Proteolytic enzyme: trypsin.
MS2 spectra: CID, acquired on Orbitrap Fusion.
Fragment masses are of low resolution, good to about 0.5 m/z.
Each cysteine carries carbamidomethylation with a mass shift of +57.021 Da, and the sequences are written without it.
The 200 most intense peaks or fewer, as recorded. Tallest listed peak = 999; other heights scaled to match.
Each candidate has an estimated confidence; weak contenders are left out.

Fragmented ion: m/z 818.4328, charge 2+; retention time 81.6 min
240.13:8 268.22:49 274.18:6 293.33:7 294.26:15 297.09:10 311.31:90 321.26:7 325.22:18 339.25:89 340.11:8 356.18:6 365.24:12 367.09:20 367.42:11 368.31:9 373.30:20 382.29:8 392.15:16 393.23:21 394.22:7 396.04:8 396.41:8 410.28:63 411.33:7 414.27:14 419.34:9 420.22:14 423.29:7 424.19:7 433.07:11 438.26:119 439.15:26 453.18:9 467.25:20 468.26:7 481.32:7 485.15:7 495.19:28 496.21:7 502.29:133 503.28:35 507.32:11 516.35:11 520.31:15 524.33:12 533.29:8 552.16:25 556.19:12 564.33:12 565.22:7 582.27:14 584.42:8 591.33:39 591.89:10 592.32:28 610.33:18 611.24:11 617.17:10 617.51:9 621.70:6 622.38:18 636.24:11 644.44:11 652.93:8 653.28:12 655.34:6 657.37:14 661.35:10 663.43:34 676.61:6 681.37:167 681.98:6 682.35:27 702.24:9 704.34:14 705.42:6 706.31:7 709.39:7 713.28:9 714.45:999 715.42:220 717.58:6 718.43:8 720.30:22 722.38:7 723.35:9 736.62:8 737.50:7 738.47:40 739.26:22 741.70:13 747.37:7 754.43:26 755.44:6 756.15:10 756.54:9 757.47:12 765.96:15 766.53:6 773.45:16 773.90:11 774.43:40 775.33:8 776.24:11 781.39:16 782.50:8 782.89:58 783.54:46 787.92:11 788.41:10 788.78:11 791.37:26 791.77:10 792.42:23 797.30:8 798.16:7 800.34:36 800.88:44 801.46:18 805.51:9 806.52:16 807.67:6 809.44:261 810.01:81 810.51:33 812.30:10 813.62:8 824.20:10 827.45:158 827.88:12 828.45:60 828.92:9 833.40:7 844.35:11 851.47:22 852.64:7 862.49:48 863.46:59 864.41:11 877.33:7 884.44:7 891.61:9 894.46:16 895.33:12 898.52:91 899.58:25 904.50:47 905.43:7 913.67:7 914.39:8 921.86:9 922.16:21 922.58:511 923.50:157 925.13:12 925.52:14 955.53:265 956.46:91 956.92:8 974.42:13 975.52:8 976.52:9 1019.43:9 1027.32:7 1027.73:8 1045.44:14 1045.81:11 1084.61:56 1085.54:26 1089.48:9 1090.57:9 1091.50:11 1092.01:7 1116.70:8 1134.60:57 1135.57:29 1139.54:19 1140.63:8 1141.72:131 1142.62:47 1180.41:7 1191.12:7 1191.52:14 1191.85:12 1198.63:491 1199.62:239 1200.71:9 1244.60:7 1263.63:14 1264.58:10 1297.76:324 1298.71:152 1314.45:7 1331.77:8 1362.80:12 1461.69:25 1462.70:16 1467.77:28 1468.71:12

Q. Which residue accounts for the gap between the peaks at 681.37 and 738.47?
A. For a gap of 57.10, the match is glycine (G), with residue mass 57.02.

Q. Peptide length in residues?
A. It has 17 residues.

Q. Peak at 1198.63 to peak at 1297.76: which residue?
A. The distance between the peaks is 99.13, which fits the residue mass of valine (V), 99.07.

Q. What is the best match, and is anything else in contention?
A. APGIVGGEGAIPDEVVR 0.99

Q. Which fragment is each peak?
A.
mz,ion
373.30,y3
502.29,y4
714.45,y6
827.45,y7
898.52,y8
955.53,y9
1084.61,y10
1141.72,y11
1198.63,y12
1297.76,y13
1467.77,y15
782.89,y16²⁺
339.25,b4
438.26,b5
495.19,b6
681.37,b8
738.47,b9
922.58,b11
1134.60,b13
1461.69,b16
663.43,b8-H2O
720.30,b9-H2O
791.37,b10-H2O
904.50,b11-H2O
311.31,a4
410.28,a5
439.15,b5 isotope
496.21,b6 isotope
503.28,y4 isotope
715.42,y6 isotope
899.58,y8 isotope
905.43,b11-H2O isotope
923.50,b11 isotope
956.46,y9 isotope
1085.54,y10 isotope
1135.57,b13 isotope
1142.62,y11 isotope
1199.62,y12 isotope
1298.71,y13 isotope
1462.70,b16 isotope
1468.71,y15 isotope

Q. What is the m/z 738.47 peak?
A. The peak at m/z 738.47 comes from b9, that is, the first 9 residues (APGIVGGEG), charge 1+.

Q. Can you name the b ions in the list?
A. b4, b5, b6, b8, b9, b11, b13 and b16.

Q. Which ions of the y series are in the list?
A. y3, y4, y6, y7, y8, y9, y10, y11, y12, y13, y15 and y16.

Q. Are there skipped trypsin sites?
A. No missed cleavages.